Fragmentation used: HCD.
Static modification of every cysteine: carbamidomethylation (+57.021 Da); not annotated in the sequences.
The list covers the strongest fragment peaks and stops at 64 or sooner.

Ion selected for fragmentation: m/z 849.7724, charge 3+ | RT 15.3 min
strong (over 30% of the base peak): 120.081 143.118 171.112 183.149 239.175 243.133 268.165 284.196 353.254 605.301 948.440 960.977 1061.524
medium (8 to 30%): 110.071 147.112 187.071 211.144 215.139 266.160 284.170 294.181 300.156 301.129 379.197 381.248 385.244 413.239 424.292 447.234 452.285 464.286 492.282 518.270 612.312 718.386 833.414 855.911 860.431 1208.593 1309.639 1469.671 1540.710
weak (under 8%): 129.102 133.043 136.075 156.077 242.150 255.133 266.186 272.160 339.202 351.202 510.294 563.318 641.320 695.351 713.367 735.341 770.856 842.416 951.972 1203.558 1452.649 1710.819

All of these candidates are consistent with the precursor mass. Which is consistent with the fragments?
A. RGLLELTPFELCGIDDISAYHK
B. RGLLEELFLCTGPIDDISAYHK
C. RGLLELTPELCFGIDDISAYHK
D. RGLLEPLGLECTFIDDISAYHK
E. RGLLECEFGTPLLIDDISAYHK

RGLLEPLGLECTFIDDISAYHK, labeled D. Matched b and y ions per candidate: 9 for A, 10 for B, 9 for C, 13 for D and 9 for E.

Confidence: 90%
Matched peaks:
147.112 y1+
284.170 y2+
447.234 y3+
518.270 y4+
605.301 y5+
718.386 y6+
833.414 y7+
948.440 y8+
1061.524 y9+
1208.593 y10+
1309.639 y11+
1469.671 y12+
735.341 y12++
129.102 y1-H2O+
266.160 y2-H2O+
1452.649 y12-NH3+
268.165 internal-PLG
272.160 internal-ISA
284.196 internal-GLL
300.156 internal-GLE
381.248 internal-PLGL
413.239 internal-GLLE
510.294 internal-PLGLE
110.071 imm. H
120.081 imm. F
133.043 imm. C(cam)
136.075 imm. Y